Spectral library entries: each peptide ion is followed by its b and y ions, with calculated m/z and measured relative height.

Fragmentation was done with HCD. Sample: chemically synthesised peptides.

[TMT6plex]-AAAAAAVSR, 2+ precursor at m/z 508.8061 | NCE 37
175.119|56 [y(1)] 262.151|7 [y(2)] 301.207|19 [b(1)] 361.219|2 [y(3)]
372.244|13 [b(2)] 432.257|4 [y(4)] 443.282|16 [b(3)] 503.294|7 [y(5)]
514.319|28 [b(4)] 574.331|13 [y(6)] 585.356|64 [b(5)] 645.368|18 [y(7)]
656.393|100 [b(6)] 716.405|35 [y(8)] 755.461|28 [b(7)]

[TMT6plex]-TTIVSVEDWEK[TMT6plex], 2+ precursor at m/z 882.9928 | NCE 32
331.218|33 [b(1)] 376.276|58 [y(1)] 432.266|42 [b(2)] 505.318|25 [y(2)]
545.350|75 [b(3)] 644.418|67 [b(4)] 691.398|100 [y(3)] 731.450|33 [b(5)]
806.425|25 [y(4)] 830.518|17 [b(6)] 935.467|33 [y(5)] 959.561|17 [b(7)]
1034.536|17 [y(6)] 1074.588|75 [b(8)] 1121.568|58 [y(7)] 1220.636|42 [y(8)]
1260.667|8 [b(9)] 1333.720|8 [y(9)] 1389.710|17 [b(10)] 1434.768|25 [y(10)]

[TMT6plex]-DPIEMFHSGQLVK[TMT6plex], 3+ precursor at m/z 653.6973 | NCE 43
345.197|70 [b(1)] 376.276|66 [y(1)] 442.250|14 [b(2)] 475.344|41 [y(2)]
499.303|3 [y(7)++] 550.276|4 [b(7)++] 555.334|25 [b(3)] 588.428|21 [y(3)]
593.792|4 [b(8)++] 622.303|4 [b(9)++] 684.377|100 [b(4)] 716.487|4 [y(4)]
773.508|19 [y(5)] 815.417|62 [b(5)] 860.540|25 [y(6)] 962.485|25 [b(6)]
997.599|3 [y(7)]

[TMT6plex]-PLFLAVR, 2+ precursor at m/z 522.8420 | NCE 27
175.119|100 [y(1)] 274.187|3 [y(2)] 345.224|6 [y(3)] 440.307|10 [b(2)]
458.309|4 [y(4)] 587.375|15 [b(3)] 605.377|12 [y(5)] 700.460|19 [b(4)]
718.461|7 [y(6)] 771.497|52 [b(5)] 870.565|42 [b(6)]

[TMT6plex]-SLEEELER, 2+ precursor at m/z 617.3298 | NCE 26
175.119|88 [y(1)] 317.202|8 [b(1)] 417.246|45 [y(3)] 430.286|6 [b(2)]
546.288|39 [y(4)] 559.329|40 [b(3)] 675.331|32 [y(5)] 688.371|50 [b(4)]
804.373|6 [y(6)] 817.414|93 [b(5)] 917.457|18 [y(7)] 930.498|33 [b(6)]
1059.541|100 [b(7)]

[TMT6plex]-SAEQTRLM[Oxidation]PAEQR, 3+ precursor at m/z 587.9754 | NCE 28
175.119|12 [y(1)] 300.659|3 [y(5)++] 303.178|100 [y(2)] 317.202|3 [b(1)]
388.239|2 [b(2)] 451.748|9 [b(6)++] 508.290|2 [b(7)++] 517.282|10 [b(3)]
581.808|8 [b(8)++] 600.310|8 [y(5)] 623.322|4 [y(10)++] 645.341|2 [b(4)]
665.853|2 [b(10)++] 730.374|37 [b(11)++] 794.404|5 [b(12)++] 860.429|1 [y(7)]

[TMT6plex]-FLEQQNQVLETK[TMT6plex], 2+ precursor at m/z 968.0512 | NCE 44
376.276|34 [y(1)] 377.239|100 [b(1)] 477.323|42 [y(2)] 490.323|52 [b(2)]
606.366|25 [y(3)] 619.365|67 [b(3)] 719.450|32 [y(4)] 747.424|32 [b(4)]
818.518|12 [y(5)] 875.482|17 [b(5)] 946.577|3 [y(6)] 989.525|21 [b(6)]
1060.620|5 [y(7)] 1117.584|16 [b(7)] 1216.652|6 [b(8)]

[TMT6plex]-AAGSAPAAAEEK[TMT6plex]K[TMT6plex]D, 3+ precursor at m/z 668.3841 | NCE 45
301.207|80 [b(1)] 372.244|33 [b(2)] 424.784|9 [y(3)++] 429.266|33 [b(3)]
489.305|15 [y(4)++] 491.303|25 [y(2)] 516.298|91 [b(4)] 553.827|5 [y(5)++]
587.335|100 [b(5)] 589.345|11 [y(6)++] 624.864|10 [y(7)++] 660.382|4 [y(8)++]
684.388|4 [b(6)] 708.909|23 [y(9)++] 744.427|4 [y(10)++] 755.425|20 [b(7)]
756.925|2 [b(12)++] 816.454|4 [y(12)++] 826.462|16 [b(8)] 848.561|10 [y(3)]
851.972|4 [y(13)++] 897.499|10 [b(9)] 977.603|6 [y(4)] 1026.542|6 [b(10)]
1106.646|5 [y(5)] 1155.584|7 [b(11)] 1177.683|8 [y(6)] 1248.720|5 [y(7)]
1319.757|3 [y(8)] 1416.810|9 [y(9)]

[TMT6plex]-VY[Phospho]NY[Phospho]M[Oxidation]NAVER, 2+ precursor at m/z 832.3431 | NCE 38
175.119|100 [y(1)] 304.162|30 [y(2)] 329.239|71 [b(1)] 403.230|22 [y(3)]
474.267|21 [y(4)] 572.268|28 [b(2)] 588.310|19 [y(5)] 686.311|22 [b(3)]
929.341|22 [b(4)] 1076.376|3 [b(5)] 1092.418|3 [y(8)] 1190.419|3 [b(6)]
1261.456|3 [b(7)] 1335.448|3 [y(9)]

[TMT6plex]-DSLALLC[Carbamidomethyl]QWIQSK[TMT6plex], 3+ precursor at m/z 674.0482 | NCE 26
296.187|5 [y(3)++] 352.729|7 [y(4)++] 376.276|30 [y(1)] 445.768|4 [y(5)++]
463.308|45 [y(2)] 509.798|4 [y(6)++] 545.313|3 [b(3)] 589.813|7 [y(7)++]
591.366|100 [y(3)] 616.350|13 [b(4)] 704.450|48 [y(4)] 729.434|39 [b(5)]
842.518|52 [b(6)] 890.530|18 [y(5)] 1002.549|17 [b(7)] 1018.588|7 [y(6)]
1130.608|46 [b(8)] 1316.687|12 [b(9)] 1429.771|5 [b(10)]

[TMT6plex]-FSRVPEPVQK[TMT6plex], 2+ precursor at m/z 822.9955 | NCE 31
376.276|63 [y(1)] 377.239|5 [b(1)] 473.271|5 [b(6)++] 504.334|35 [y(2)]
571.332|4 [b(8)++] 620.372|38 [b(3)] 634.880|12 [y(9)++] 635.361|15 [b(9)++]
700.456|100 [y(4)] 719.440|23 [b(4)] 926.551|75 [y(6)] 945.536|82 [b(6)]
1025.619|24 [y(7)] 1141.657|18 [b(8)] 1268.752|8 [y(9)] 1269.715|23 [b(9)]

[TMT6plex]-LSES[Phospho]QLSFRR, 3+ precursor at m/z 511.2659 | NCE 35
166.114|4 [y(2)++] 175.119|78 [y(1)] 239.648|9 [y(3)++] 283.164|21 [y(4)++]
331.220|48 [y(2)] 339.706|17 [y(5)++] 343.254|25 [b(1)] 403.735|26 [y(6)++]
430.286|28 [b(2)] 478.288|100 [y(3)] 559.329|27 [b(3)] 565.320|26 [y(4)]
678.405|7 [y(5)]

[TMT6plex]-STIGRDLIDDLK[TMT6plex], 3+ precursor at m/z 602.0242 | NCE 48
317.202|50 [b(1)] 372.732|19 [b(5)++] 376.276|100 [y(1)] 418.250|78 [b(2)]
430.245|58 [b(6)++] 473.295|8 [y(6)++] 486.787|7 [b(7)++] 489.360|96 [y(2)]
531.334|58 [b(3)] 543.329|6 [b(8)++] 588.355|31 [b(4)] 600.843|24 [b(9)++]
604.387|41 [y(3)] 658.356|21 [b(10)++] 719.414|29 [y(4)] 832.498|6 [y(5)]
859.484|6 [b(6)] 945.582|5 [y(6)] 972.568|6 [b(7)] 1060.609|4 [y(7)]